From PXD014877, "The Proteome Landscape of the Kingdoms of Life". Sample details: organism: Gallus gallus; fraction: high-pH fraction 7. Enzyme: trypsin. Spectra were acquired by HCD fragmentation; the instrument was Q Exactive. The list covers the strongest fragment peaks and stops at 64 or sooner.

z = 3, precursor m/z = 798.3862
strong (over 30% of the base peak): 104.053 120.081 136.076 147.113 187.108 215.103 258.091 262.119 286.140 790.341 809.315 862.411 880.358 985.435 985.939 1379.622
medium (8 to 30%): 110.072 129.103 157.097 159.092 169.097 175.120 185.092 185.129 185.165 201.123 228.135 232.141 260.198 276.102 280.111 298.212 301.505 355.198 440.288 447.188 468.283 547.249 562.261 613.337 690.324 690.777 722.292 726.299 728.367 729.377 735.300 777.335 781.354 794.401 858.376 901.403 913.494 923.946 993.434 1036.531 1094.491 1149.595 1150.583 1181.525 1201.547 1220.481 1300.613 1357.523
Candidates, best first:
* DVAW[+3.9949]APSIGLPTSTIASC[+57.0215]SQDGR	0.85
Mods: oxidation to kynurenine on W4 and carbamidomethylation on C18; Elemental formula: C100H161N29O37S; Theoretical neutral mass: 2392.1329 Da; Mass error: +1.6 ppm; Cleavages seen: 13 of 22; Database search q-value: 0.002; Neutral mass: 2392.137 Da; Order not shown by the fragments: D1-V2, W4-A5, P6-L10, P11-T12, S19-D21
Fragment ions: 159.092: immonium W, 175.120: y1, 187.108: a2, 215.103: b2, 232.141: y2, 286.140: b3, 355.198: internal PSIG, 468.283: internal PSIGL, 547.249: b5, 562.261: y5, 690.324: y13²⁺, 722.292: y6, 809.315: y7, 880.358: y8, 923.946: y18²⁺, 993.434: y9, 1094.491: y10, 1181.525: y11, 1379.622: y13